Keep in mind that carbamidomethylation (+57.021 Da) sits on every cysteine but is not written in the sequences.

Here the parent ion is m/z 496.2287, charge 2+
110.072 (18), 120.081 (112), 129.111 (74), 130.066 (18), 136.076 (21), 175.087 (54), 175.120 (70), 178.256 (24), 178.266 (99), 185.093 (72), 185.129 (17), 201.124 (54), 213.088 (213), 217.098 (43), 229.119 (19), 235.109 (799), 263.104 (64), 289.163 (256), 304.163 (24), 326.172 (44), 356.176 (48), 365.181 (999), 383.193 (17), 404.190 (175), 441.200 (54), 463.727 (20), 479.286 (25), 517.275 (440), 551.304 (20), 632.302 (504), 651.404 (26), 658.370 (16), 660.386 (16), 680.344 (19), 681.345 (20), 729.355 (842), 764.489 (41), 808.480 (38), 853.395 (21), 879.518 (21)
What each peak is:
- y1 +R, 175.120
- y3 +GG, 289.163
- y4 +D, 404.190
- y5 +L, 517.275
- y6 +D, 632.302
- y7 +P, 729.355
- y7 2+, 365.181
- b2 +DF, 263.104
- y7-H2O 2+, 356.176
- a2, 235.109
- internal-PD-CO, 185.093
- internal-DL-CO, 201.124
- internal-PD, 213.088
- internal-DL, 229.119
- internal-PDL, 326.172
- internal-PDLD, 441.200
- immonium F, 120.081
Top candidate: DFPDLDGGR
Confidence: confident, 99%
Other candidates: none
Molecular formula: C42H62N12O16
Mass error: +2.2 ppm
Matched intensity: 87%
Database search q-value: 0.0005
Protein match: Pprobable nucleoside-diphosphate-sugar epimerase protein (RHE_CH01659, Q2K9N1)
Organism: Rhizobium etli
Observed mass: 990.443 Da
Order not shown by the fragments: D1-F2

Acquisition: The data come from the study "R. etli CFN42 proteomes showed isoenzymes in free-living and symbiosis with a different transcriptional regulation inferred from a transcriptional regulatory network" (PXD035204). The sample was taken from Rhizobium etli CFN 42. Cells lysed in urea/CHAPS, reduced, alkylated with IAA, ethanol-precipitated, lysines chemically acetylated, trypsin-digested, SDC removed; nano-LC-MS/MS on Orbitrap, MaxQuant label-free identification. Experimental condition: strain: CFN42; material: bacteroids from root nodules; setting: symbiosis with Phaseolus vulgaris; time: 18 days post-inoculation. The protein sample was treated with trypsin for digestion. Spectra from LTQ, fragmentation method HCD.